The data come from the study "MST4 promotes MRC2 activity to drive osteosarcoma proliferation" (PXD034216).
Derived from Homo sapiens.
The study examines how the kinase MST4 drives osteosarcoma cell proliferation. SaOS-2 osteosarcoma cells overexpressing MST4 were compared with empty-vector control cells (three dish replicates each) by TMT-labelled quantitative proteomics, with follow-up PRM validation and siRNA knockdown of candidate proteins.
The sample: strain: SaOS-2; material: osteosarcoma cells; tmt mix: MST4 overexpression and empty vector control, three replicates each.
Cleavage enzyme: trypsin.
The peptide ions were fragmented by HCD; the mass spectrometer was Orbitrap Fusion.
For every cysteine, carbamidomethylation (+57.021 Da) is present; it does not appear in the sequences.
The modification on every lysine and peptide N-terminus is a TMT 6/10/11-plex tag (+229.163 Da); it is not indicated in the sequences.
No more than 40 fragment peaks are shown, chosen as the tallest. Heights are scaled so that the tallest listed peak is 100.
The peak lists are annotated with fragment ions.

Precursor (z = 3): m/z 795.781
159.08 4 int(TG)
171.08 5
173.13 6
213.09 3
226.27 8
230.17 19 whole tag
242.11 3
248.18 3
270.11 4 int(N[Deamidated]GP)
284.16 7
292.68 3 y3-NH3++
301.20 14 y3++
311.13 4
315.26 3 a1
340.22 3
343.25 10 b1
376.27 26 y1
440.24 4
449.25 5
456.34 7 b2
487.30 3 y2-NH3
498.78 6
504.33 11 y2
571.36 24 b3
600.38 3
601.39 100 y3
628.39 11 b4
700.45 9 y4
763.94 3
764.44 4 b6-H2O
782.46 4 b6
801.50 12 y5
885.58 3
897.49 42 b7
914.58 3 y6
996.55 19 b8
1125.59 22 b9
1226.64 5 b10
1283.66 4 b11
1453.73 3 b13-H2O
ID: LLN[Deamidated]GPGDVETGTSITVPQK (confidence 99%)
Modifications: deamidation on N3; Formula: C99[13C]8H179N23[15N]2O35; Calculated monoisotopic mass: 2384.3205 Da; Matched intensity: 85%; Bonds covered: 16 of 18; Protein: Putative divalent cation/proton antiporter TMEM165 (TMEM165, Q9HC07); Species: Homo sapiens; Precursor neutral mass: 2384.321 Da; Order not fixed by the main ion series: P5-G6, T12-S13